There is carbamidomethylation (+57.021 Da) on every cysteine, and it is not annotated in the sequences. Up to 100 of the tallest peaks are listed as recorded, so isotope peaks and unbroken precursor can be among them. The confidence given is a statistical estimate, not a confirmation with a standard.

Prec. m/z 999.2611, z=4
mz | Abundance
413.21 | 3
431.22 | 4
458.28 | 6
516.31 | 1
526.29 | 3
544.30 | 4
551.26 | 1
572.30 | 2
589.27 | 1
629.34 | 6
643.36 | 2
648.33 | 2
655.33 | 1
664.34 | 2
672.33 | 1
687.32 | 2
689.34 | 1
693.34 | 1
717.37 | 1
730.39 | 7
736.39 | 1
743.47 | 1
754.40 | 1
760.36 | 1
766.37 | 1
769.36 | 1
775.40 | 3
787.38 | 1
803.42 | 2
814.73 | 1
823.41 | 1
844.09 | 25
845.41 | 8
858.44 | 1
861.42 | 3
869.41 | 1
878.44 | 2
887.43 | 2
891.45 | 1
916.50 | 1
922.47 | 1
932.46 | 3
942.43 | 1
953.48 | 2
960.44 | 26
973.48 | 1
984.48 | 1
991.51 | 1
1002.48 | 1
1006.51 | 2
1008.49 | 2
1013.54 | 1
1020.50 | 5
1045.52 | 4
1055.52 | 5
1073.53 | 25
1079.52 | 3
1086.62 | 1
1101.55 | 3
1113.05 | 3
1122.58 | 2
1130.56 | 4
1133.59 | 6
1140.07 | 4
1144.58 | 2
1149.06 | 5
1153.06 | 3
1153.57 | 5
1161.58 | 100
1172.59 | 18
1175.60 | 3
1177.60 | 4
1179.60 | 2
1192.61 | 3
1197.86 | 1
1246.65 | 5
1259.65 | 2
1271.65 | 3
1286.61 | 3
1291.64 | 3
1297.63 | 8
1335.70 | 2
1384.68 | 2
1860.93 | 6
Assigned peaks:
* 458.28 = y4
* 629.34 = y6 +GN
* 730.39 = y7 +T
* 845.41 = y8 +D
* 960.44 = y9 +D
* 1073.53 = y10 +L
* 1172.59 = y11 +V
* 1271.65 = y12 +V
* 1140.07 = y22++
* 1175.60 = y23++ +A
* 431.22 = b4
* 544.30 = b5 +I
* 643.36 = b6 +V
* 887.43 = b8 +ED
* 984.48 = b9 +P
* 1384.68 = b13
* 1860.93 = b36++
* 942.43 = y9-H2O
* 1055.52 = y10-H2O
* 736.39 = y14-H2O++
* 787.38 = y15-NH3++
* 526.29 = b5-H2O
* 754.40 = b7-H2O
* 516.31 = a5
* 589.27 = int. PGDTAF
First choice: TVTEIVEDPLSEAFLAGSFKPGDTAFVVLDDTGNPSVR (0.90)
Modified residues: none
Molecular formula: C178H277N43O61
Calculated mass: 3992.9895 Da
Share of listed intensity explained: 36%
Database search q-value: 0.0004
Measured neutral mass: 3993.015 Da

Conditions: Species: Arabidopsis thaliana. The proteins had been digested by trypsin. For these measurements the instrument was Q Exactive.